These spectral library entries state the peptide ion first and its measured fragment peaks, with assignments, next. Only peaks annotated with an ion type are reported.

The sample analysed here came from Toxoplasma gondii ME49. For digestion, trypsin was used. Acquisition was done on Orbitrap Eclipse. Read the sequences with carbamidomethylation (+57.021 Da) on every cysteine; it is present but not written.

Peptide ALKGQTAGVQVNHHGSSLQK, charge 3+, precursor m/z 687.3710
110.0705; 1186 imm H
129.1015; 10000 y1-H2O+
130.0855; 734 y1-NH3+
147.1124; 1375 y1+
157.1328; 2120 a2+
186.0871; 413 int(GQ)
242.1857; 559 int(LK)
257.1602; 964 y2-H2O+
258.1442; 1268 y2-NH3+
275.1715; 842 y2+
285.1546; 430 int(GVQ)
287.1351; 518 int(GQT)
370.2440; 839 b4+
378.7039; 509 y7++
447.2343; 555 y8++
475.2891; 538 y4+
498.3055; 546 b5+
504.2501; 439 y9++
609.3134; 522 y11-NH3++
617.8159; 564 y11++
619.3414; 2008 y6+
625.9980; 6602 y18+++
663.6929; 989 y19+++
667.3456; 520 y12++
670.3870; 424 b7+
681.3570; 637 precursor-H2O+++
681.6877; 959 precursor-NH3+++
695.8656; 1338 y13++
722.8724; 396 y14-NH3++
727.3992; 807 b8+
731.3818; 2269 y14++
756.3983; 2988 y7+
772.8986; 390 y15-H2O++
773.3965; 744 y15-NH3++
781.9054; 2451 y15++
826.4763; 836 b9+
827.9180; 696 b17-H2O++
836.9260; 757 b17++
837.4252; 1246 y16-NH3++
845.9357; 692 y16++
865.4406; 2546 y17-H2O++
865.9344; 3271 y17-NH3++
874.4458; 8745 y17++
884.4717; 402 b18-H2O++
893.4619; 1677 y8+
929.9835; 696 y18-NH3++
938.4944; 3530 y18++
954.5328; 498 b10+
957.5056; 619 b19++
990.4789; 579 y9-NH3+
1007.5030; 2253 y9+
1106.5735; 1472 y10+
1217.6035; 952 y11-NH3+
1234.6272; 1509 y11+
1333.6876; 480 y12+
1390.7220; 913 y13+
1461.7498; 460 y14+
How sure: very strong